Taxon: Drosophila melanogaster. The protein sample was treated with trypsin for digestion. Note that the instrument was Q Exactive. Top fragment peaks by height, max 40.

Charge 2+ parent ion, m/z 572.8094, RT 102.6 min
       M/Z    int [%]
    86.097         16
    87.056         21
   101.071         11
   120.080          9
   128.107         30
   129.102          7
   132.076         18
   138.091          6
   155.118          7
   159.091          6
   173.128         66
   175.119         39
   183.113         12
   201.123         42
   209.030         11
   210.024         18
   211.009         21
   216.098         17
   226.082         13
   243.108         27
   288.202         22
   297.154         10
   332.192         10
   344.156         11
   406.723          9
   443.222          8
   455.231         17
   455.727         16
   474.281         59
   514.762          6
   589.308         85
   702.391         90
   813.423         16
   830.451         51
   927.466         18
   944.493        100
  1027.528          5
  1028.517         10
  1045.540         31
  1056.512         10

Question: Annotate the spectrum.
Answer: 175.119 [y1]; 288.202 [y2]; 474.281 [y3]; 589.308 [y4]; 702.391 [y5]; 830.451 [y6]; 944.493 [y7]; 1045.540 [y8]; 201.123 [b2]; 443.222 [b4]; 813.423 [y6-NH3]; 406.723 [y6-H2O++]; 927.466 [y7-NH3]; 1027.528 [y8-H2O]; 1028.517 [y8-NH3]; 514.762 [y8-NH3++]; 183.113 [b2-H2O]; 297.154 [b3-H2O]; 173.128 [a2]; 216.098 [internal TN]; 243.108 [internal NQ]; 344.156 [internal TNQ]; 86.097 [imm(L/I)]; 87.056 [imm(N)]; 101.071 [imm(Q)]; 159.091 [imm(W)]

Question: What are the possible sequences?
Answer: VTNQLDWIR
Est. probability: 99%

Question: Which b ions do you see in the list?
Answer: b2 and b4.

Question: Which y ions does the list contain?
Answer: y1, y2, y3, y4, y5, y6, y7 and y8.

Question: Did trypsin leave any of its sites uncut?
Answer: Zero.